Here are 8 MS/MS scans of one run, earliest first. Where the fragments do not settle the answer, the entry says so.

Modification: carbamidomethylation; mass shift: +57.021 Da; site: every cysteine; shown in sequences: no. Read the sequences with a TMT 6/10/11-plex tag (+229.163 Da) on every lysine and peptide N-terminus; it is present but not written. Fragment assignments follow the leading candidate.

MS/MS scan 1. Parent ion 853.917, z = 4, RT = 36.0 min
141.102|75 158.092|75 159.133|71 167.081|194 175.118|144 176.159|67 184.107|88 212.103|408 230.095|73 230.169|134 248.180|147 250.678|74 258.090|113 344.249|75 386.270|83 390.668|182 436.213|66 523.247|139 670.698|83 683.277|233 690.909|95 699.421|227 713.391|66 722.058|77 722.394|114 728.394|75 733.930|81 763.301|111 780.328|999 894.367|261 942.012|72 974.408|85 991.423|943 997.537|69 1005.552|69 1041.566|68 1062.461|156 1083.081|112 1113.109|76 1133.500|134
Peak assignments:
ion	m/z
y1 +R	175.118
y4 +SSS	436.213
y5 +S	523.247
y6 +C	683.277
y7 +P	780.328
y7++	390.668
y8 +N	894.367
y9 +P	991.423
y10 +A	1062.461
y11 +A	1133.500
b1 +R	386.270
b8++	699.421
y1-NH3	158.092
y7-NH3	763.301
b8-NH3++	690.909
b9-H3PO4++	733.930
b15-H3PO4++	1005.552
int. PN-CO	184.107
int. PN	212.103
int. PC-CO	230.095
int. PC	258.090
cleaved tag	230.169
Interpretation: RRPASQKDS(+79.97)GAASEQATAAPNPCSSSSR
Confidence: 0.65
Also possible: RRPASQKDSGAAS(+79.97)EQATAAPNPCSSSSR - 0.15; anything else - 0.20
The peaks do not settle the modification site.

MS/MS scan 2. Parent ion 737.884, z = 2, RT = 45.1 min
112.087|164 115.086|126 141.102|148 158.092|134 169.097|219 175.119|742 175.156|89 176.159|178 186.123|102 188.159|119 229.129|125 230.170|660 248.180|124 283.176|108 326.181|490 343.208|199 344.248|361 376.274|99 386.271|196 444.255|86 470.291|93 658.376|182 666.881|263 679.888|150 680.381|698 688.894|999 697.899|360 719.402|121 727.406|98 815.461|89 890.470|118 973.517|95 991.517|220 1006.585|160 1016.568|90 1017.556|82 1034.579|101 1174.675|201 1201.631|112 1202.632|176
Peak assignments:
ion	m/z
y1 +R	175.119
y3 +PA	343.208
y4 +T	444.255
b1 +R	386.271
y1-NH3	158.092
y2-NH3	229.129
y3-NH3	326.181
y7-H3PO4	727.406
y8-H3PO4	890.470
y9-H3PO4	991.517
b2-NH3	470.291
b4-H3PO4	719.402
b7-H3PO4	1034.579
p-H3PO4++	688.894
int. PA-CO	141.102
int. PA	169.097
Imm-R-NH3	112.087
cleaved tag	230.170
Interpretation: RTYS(+79.97)LTTPAR
Confidence: 0.95
Intensity explained: 55%
From protein: Insulin receptor substrate 2 (IRS2, Q9Y4H2)
Location: 574-583

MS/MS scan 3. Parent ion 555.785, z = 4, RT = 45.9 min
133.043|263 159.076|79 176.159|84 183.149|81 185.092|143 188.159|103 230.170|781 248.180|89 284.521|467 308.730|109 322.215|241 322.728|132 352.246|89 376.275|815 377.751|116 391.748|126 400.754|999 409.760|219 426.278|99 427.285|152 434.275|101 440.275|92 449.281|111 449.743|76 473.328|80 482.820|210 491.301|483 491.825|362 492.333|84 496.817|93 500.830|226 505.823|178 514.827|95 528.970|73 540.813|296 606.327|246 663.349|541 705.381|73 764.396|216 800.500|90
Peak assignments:
ion	m/z
y1 +K	376.275
y2 +D	491.301
y3 +D	606.327
y4 +G	663.349
y5 +T	764.396
b2++ +GK	322.728
b4++ +SS(+79.97)	449.743
b4-H3PO4	800.500
b4-H3PO4++	400.754
b5-H3PO4++	449.281
b6-H3PO4++	505.823
int. TG	159.076
Imm-C(cam)	133.043
cleaved tag	230.170
Interpretation: GKSS(+79.97)PICSTTGDDK
Confidence: 0.80
Also possible: GKS(+79.97)SPICSTTGDDK - 0.20
The peaks do not settle the modification site.
From protein: A-kinase anchor protein 13 (AKAP13, Q12802)
Location: 647-660

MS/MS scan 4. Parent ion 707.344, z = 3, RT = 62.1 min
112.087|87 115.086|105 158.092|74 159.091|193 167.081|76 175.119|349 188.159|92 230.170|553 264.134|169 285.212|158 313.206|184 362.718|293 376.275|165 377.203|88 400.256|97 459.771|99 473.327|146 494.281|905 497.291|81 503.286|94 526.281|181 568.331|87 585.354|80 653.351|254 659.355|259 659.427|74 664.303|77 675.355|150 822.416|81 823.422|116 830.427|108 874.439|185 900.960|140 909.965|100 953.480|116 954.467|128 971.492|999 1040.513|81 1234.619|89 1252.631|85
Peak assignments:
ion	m/z
y1 +R	175.119
y5	664.303
y7 +PL	874.439
y8 +P	971.492
b1 +M(+15.99)	377.203
y1-NH3	158.092
y8-H2O	953.480
y8-NH3	954.467
y9-H3PO4	1040.513
y11-H3PO4	1234.619
y15-H3PO4++	823.422
b3-CH4SO	497.291
b4-CH4SO	568.331
b8-H3PO4++	526.281
Imm-R-NH3	112.087
Imm-W	159.091
cleaved tag	230.170
Interpretation: M(+15.99)PSARPPS(+79.97)PPLSSWER
Confidence: 0.75
Also possible: M(+15.99)PS(+79.97)ARPPSPPLSSWER - 0.10
The peaks do not settle the modification site.
From protein: Kinesin-like protein KIF1C (KIF1C, O43896)
Location: 908-923

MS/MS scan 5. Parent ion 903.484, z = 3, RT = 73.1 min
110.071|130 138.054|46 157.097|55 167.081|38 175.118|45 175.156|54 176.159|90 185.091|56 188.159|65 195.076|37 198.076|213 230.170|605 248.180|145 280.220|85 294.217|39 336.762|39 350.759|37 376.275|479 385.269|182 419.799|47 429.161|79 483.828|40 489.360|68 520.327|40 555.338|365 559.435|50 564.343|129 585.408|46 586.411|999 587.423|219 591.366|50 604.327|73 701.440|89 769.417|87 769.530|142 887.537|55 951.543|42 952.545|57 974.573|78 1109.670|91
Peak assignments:
ion	m/z
y1 +K	376.275
y2 +L	489.360
y3 +P	586.411
y4 +D	701.440
y6 +SV	887.537
y7 +S	974.573
b1 +K	587.423
b1++	294.217
b2++ +L	350.759
b6++	604.327
b3-H3PO4	769.530
b3-H3PO4++	385.269
b6-H3PO4	1109.670
b6-H3PO4++	555.338
b10-H3PO4++	769.417
a1	559.435
int. PS-CO	157.097
int. PS-H2O	167.081
int. PS	185.091
int. DPSE	429.161
cleaved tag	230.170
Interpretation: KLS(+79.97)PQDPSEDVSSVDPLK
Confidence: 0.99
Intensity explained: 74%
From protein: HCLS1-binding protein 3 (HS1BP3, Q53T59)
Location: 247-264

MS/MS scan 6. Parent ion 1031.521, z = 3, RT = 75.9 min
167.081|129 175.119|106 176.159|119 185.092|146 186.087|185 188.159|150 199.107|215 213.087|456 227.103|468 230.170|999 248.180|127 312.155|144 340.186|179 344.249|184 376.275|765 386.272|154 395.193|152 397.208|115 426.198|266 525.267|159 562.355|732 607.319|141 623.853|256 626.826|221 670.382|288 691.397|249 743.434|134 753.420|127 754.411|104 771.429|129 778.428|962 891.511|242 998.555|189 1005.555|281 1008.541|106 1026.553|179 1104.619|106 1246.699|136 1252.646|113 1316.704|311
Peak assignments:
ion	m/z
y1 +K	376.275
y2 +W	562.355
y3 +E	691.397
y4 +S	778.428
y5 +I	891.511
y6 +N	1005.555
y7 +V	1104.619
y9 +PD	1316.704
b1 +R	386.272
b4-H2O	670.382
b5-H3PO4	771.429
b5-H2O++	426.198
b8-H3PO4	1026.553
b10-H3PO4	1252.646
b10-H3PO4++	626.826
int. PS-H2O	167.081
int. PS	185.092
int. GQ	186.087
int. PE-CO	199.107
int. PD	213.087
int. PE	227.103
int. PDV	312.155
int. PEL	340.186
int. PELG	397.208
int. PELGQ	525.267
cleaved tag	230.170
Interpretation: RQSST(+79.97)PSAPELGQQPDVNISEWK
Confidence: 0.50
Also possible: RQSS(+79.97)TPSAPELGQQPDVNISEWK - 0.20; RQSSTPS(+79.97)APELGQQPDVNISEWK - 0.15; RQS(+79.97)STPSAPELGQQPDVNISEWK - 0.10
The peaks do not settle the modification site.
From protein: Phosphorylase b kinase regulatory subunit beta (PHKB, Q93100)
Location: 698-720

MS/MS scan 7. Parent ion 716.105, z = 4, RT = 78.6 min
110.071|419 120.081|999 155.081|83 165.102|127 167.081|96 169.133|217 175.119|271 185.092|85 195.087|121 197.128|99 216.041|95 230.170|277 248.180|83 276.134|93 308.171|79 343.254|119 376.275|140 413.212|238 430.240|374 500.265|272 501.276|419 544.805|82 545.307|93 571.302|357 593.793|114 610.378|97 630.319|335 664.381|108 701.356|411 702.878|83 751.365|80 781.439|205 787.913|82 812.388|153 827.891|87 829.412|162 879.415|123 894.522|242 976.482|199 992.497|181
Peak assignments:
ion	m/z
y1 +R	175.119
y4 +PSA	430.240
y5 +A	501.276
y6 +E	630.319
y7 +A	701.356
y8 +Q	829.412
y9 +F	976.482
b6	879.415
b7 +I	992.497
b9++ +HG	593.793
b12++ +LSD	751.365
y4-NH3	413.212
y8-NH3	812.388
b3-H3PO4	500.265
b4-H3PO4	571.302
b6-H3PO4	781.439
b7-H3PO4	894.522
b9-H3PO4++	544.805
int. SP-H2O	167.081
int. PV-CO	169.133
int. SP	185.092
int. HG	195.087
int. PV	197.128
int. FQ	276.134
int. IHG	308.171
Imm-H	110.071
Imm-F	120.081
cleaved tag	230.170
b9-H3PO4++ isotope	545.307
Interpretation: SNS(+79.97)APLIHGLSDTSPVFQAEAPSAR
Confidence: 0.70
Also possible: S(+79.97)NSAPLIHGLSDTSPVFQAEAPSAR - 0.25
The peaks do not settle the modification site.
From protein: PPP2R1A-PPP2R2A-interacting phosphatase regulator 1 (PABIR1, Q96E09)
Location: 35-59

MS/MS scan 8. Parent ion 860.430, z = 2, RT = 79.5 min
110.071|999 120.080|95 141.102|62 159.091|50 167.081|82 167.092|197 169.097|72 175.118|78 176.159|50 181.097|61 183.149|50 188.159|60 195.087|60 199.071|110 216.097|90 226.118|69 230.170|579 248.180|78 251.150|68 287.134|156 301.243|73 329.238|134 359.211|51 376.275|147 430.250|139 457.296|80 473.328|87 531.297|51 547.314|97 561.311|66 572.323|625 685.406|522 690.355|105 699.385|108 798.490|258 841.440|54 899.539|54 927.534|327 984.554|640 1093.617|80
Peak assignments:
ion	m/z
b1 +V	329.238
b2 +Q	457.296
b3 +D	572.323
b4 +L	685.406
b5 +I	798.490
b6 +E	927.534
b7 +G	984.554
b8++ +H	561.311
y2-H3PO4	216.097
y3-H3PO4	287.134
a1	301.243
a6	899.539
int. GH-CO	167.092
int. GH	195.087
int. HL	251.150
Imm-H	110.071
cleaved tag	230.170
Interpretation: VQDLIEGHLTAS(+79.97)Q
Confidence: 0.95
Intensity explained: 73%
From protein: Gem-associated protein 6 (GEMIN6, Q8WXD5)
Location: 155-167

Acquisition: Sample from Homo sapiens. Protein digestion was performed with trypsin. Instrument: Q Exactive.